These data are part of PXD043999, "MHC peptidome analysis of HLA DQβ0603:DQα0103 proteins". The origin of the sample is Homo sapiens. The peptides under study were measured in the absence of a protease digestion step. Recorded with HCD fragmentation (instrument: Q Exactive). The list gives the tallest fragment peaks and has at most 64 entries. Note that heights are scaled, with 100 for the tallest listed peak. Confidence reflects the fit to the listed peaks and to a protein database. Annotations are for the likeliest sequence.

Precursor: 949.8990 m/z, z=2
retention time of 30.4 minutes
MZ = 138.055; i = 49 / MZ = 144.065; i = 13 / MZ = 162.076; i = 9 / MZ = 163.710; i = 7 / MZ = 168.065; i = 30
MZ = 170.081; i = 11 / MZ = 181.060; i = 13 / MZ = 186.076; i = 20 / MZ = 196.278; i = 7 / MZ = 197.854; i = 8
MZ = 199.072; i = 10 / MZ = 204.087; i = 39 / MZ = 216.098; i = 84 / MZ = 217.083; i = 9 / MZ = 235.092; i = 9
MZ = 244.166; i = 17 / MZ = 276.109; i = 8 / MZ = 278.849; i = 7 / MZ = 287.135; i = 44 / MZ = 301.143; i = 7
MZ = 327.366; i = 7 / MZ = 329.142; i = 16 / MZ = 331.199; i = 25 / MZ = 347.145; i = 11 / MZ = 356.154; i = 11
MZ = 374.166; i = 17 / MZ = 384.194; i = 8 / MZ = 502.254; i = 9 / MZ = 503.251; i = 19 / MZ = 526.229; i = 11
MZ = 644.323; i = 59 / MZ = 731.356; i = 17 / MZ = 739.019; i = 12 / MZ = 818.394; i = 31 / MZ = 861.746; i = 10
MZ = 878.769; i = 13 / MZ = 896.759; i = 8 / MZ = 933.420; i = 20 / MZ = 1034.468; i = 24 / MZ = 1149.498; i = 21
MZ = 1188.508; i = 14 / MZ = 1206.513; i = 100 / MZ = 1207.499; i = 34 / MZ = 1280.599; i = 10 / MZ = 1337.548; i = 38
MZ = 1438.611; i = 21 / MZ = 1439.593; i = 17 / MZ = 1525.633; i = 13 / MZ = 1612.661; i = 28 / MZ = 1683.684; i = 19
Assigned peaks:
- 244.166: y(2)
- 331.199: y(3)
- 644.323: y(6)
- 731.356: y(7)
- 818.394: y(8)
- 933.420: y(9)
- 1034.468: y(10)
- 1149.498: y(11)
- 1206.513: y(12)
- 1337.548: y(13)
- 1438.611: y(14)
- 1525.633: y(15)
- 1612.661: y(16)
- 1683.684: y(17)
- 216.098: b(2)
- 287.135: b(3)
- 374.166: b(4)
- 1188.508: y(12)-H2O
- 199.072: b(2)-NH3
- 356.154: b(4)-H2O
- 217.083: DT internal
First choice: SQASSTMGDTDSSPSESPK - 99%
Mods: none
Molecular formula: C73H119N21O36S
Calculated mass: 1897.7847 Da
Error: -0.7 ppm
Explained intensity: 60%
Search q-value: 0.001
Protein match: Tumor necrosis factor receptor superfamily member 1B (TNFRSF1B, P20333)
Taxon: Homo sapiens